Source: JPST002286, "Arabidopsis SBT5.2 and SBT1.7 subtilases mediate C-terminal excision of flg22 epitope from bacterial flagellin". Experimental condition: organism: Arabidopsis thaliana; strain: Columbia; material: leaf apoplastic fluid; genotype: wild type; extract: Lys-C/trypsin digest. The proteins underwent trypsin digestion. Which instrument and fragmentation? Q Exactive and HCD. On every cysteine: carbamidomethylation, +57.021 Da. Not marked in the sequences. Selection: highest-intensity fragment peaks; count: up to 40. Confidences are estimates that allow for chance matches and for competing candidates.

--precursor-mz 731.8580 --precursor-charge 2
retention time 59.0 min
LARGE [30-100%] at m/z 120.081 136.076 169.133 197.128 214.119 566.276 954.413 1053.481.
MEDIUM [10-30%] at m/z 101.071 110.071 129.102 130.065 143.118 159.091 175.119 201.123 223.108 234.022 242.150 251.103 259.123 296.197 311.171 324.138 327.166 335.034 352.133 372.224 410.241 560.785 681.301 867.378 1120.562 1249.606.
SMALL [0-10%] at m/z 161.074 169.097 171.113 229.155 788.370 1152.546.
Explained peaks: 175.119 [y1 +R], 566.276 [y4 +PYM], 681.301 [y5 +D], 867.378 [y6 +W], 954.413 [y7 +S], 1053.481 [y8 +V], 1152.546 [y9 +V], 1249.606 [y10 +P], 214.119 [b2 +VN], 311.171 [b3 +P], 410.241 [b4 +V], 169.133 [internal PV-CO], 197.128 [internal PV], 296.197 [internal PVV], 136.076 [imm(Y)], 159.091 [imm(W)]
Possible sequences:
- VNPVVSWDPYMR [high]
Modifications: none; Calculated monoisotopic mass: 1461.7075 Da; Intensity explained: 59%; Bond coverage: 8 of 11; Precursor neutral mass: 1461.701 Da